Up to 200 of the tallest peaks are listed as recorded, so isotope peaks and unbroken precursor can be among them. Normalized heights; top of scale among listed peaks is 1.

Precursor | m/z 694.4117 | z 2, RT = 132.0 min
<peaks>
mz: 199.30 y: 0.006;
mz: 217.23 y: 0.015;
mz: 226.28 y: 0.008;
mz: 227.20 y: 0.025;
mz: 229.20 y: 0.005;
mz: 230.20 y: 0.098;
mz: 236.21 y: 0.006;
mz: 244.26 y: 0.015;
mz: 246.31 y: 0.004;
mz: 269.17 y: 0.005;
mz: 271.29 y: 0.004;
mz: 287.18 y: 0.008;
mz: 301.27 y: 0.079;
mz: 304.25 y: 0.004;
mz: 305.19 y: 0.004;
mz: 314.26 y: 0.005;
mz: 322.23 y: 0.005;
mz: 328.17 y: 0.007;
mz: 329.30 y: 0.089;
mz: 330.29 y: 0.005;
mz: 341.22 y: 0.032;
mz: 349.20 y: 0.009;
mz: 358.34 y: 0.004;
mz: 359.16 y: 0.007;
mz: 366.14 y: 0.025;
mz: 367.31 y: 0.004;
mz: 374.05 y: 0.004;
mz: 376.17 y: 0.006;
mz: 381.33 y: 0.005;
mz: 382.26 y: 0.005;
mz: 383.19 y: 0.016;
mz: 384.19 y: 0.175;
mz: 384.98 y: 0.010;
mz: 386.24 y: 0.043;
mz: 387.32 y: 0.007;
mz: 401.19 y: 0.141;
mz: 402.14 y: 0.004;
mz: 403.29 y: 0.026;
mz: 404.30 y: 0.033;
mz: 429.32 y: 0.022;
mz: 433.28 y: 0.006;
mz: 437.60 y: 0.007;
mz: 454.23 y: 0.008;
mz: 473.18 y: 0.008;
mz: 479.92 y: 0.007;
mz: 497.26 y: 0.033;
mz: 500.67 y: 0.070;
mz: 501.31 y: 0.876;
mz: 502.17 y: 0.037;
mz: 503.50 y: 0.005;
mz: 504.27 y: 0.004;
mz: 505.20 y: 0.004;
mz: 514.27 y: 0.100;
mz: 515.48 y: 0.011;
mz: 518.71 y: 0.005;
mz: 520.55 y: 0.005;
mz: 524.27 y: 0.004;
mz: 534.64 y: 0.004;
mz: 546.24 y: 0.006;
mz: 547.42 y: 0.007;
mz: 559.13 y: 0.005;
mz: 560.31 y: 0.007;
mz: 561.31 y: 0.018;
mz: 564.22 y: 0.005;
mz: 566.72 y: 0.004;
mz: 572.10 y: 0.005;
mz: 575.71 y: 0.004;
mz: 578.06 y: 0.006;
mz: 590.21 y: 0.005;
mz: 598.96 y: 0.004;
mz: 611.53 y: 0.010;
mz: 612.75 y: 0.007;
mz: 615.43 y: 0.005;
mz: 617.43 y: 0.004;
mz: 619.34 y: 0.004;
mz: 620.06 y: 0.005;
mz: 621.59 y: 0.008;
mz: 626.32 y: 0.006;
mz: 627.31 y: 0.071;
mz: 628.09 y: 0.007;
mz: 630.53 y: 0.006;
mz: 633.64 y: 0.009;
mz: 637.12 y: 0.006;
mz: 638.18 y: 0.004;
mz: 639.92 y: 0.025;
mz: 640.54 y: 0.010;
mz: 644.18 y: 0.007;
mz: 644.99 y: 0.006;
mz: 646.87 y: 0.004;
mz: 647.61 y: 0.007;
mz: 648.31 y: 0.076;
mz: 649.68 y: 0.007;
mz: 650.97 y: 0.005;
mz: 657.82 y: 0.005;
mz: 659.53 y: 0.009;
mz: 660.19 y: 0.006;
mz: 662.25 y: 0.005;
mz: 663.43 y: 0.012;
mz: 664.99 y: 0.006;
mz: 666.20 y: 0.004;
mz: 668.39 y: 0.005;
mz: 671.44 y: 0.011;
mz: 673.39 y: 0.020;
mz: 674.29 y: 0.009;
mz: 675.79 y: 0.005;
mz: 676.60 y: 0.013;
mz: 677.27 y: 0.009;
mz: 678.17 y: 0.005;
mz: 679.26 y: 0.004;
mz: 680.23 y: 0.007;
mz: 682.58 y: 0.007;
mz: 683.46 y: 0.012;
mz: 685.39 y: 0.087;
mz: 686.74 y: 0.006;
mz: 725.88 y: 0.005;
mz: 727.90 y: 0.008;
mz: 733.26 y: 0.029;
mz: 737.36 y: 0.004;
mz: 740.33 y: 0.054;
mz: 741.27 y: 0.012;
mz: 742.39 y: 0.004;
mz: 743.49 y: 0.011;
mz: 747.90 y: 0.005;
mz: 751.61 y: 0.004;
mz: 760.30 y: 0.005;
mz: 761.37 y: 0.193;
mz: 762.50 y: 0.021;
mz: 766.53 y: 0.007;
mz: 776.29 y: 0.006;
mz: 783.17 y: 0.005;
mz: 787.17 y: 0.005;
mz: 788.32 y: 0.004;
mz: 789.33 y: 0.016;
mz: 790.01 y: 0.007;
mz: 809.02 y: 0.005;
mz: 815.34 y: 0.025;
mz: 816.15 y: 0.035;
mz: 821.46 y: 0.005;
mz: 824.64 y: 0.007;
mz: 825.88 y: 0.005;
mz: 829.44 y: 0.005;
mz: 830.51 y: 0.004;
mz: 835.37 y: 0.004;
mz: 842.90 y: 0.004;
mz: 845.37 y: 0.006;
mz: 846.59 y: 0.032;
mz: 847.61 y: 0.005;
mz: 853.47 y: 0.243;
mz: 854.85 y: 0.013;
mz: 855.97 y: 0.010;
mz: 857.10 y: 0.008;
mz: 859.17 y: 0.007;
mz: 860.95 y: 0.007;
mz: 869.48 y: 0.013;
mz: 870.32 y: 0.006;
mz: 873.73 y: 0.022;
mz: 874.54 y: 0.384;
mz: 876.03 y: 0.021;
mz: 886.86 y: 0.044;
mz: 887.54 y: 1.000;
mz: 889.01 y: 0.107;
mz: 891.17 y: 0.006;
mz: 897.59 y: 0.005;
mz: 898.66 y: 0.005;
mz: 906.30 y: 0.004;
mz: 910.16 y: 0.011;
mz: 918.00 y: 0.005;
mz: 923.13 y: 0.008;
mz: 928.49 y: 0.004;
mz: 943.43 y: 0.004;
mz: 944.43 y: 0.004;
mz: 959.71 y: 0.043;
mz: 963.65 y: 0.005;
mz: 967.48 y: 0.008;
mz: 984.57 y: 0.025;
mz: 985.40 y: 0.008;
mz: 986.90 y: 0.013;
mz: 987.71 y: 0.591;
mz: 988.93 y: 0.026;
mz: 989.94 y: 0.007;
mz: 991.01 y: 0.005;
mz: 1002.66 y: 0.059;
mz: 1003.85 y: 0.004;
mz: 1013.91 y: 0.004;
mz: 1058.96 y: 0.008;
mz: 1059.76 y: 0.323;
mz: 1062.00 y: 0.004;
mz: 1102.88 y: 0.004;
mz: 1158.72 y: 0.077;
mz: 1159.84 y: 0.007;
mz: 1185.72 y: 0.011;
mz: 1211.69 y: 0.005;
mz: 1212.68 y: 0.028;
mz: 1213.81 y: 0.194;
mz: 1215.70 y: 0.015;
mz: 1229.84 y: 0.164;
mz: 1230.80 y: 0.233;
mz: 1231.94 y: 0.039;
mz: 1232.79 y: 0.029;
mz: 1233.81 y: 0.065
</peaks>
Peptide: [TMT6plex]-VGDFLLLPER
Confidence: high
PTMs: a TMT 6/10/11-plex tag on the N-terminus
Chemical formula: C62[13C]4H107N14[15N]O17
Calculated monoisotopic mass: 1386.8074 Da
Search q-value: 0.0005
Organism: Paratrimastix pyriformis
Precursor neutral mass: 1386.809 Da
Order not fixed by the main ion series: P8-E9
Fragment matches: 401.19 is y3 | 514.27 is y4 | 627.31 is y5 | 740.33 is y6 | 887.54 is y7 | 1002.66 is y8 | 1059.76 is y9 | 329.30 is b1 | 386.24 is b2 | 501.31 is b3 | 648.31 is b4 | 761.37 is b5 | 874.54 is b6 | 987.71 is b7 | 1213.81 is b9 | 384.19 is y3-17 | 497.26 is y4-17 | 984.57 is y8-18 | 301.27 is a1 | 846.59 is a6 | 959.71 is a7 | 685.39 is prec-18^2 | 387.32 is b2 13C | 402.14 is y3 13C | 502.17 is b3 13C | 741.27 is y6 13C | 762.50 is b5 13C | 985.40 is y8-18 13C | 1003.85 is y8 13C

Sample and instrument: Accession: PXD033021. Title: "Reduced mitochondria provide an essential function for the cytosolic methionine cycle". The sample under study is from Paratrimastix pyriformis. Experimental condition: material: cells; tmt channels: differential centrifugation subcellular fractions (LOPIT). Peptides were produced with trypsin as the protease. Setup: Orbitrap Fusion, CID. MS2 resolution: low (0.5 m/z tolerance).